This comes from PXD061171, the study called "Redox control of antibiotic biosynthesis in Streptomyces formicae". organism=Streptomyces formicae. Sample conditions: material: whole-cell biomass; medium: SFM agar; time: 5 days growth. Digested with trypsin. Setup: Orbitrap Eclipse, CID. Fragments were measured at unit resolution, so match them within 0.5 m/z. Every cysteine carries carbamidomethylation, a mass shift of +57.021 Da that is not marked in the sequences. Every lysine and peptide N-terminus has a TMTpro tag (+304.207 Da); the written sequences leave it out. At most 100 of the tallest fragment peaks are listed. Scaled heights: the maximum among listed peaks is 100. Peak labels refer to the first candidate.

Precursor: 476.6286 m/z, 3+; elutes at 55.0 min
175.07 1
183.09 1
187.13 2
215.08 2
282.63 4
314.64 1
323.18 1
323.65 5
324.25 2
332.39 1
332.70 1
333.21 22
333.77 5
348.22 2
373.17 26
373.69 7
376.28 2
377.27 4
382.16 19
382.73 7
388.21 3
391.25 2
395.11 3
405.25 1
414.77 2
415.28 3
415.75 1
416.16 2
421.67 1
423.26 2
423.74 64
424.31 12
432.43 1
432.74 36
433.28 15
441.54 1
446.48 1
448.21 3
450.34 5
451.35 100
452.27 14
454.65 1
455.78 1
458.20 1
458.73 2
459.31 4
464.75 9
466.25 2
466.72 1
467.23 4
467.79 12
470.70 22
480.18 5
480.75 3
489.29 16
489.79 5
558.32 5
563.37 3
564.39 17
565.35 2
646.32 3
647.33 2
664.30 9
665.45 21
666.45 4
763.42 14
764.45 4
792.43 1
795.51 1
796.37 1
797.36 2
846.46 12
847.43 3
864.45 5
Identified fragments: y1 451.35, y2 564.39, y3 665.45, b3 563.37, b4 664.30, b5 763.42, b5 2+ 382.16, b6 864.45, b6 2+ 432.74, b7 2+ 489.29, y6-H2O 2+ 467.79, b2-NH3 459.31, b4-H2O 646.32, b4-H2O 2+ 323.65, b5-H2O 2+ 373.17, b6-H2O 846.46, b6-H2O 2+ 423.74, a2 448.21, prec-H2O 3+ 470.70, y1 iso1 452.27, y2 iso1 565.35, b4-H2O iso1 647.33, y3 iso1 666.45
Match: GNSTVTLK (99%)
PTMs: only the fixed ones; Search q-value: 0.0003; Protein: Putative lipoprotein (KY5_5078, A0A291QF03); Location: 218-225; Precursor neutral mass: 1426.864 Da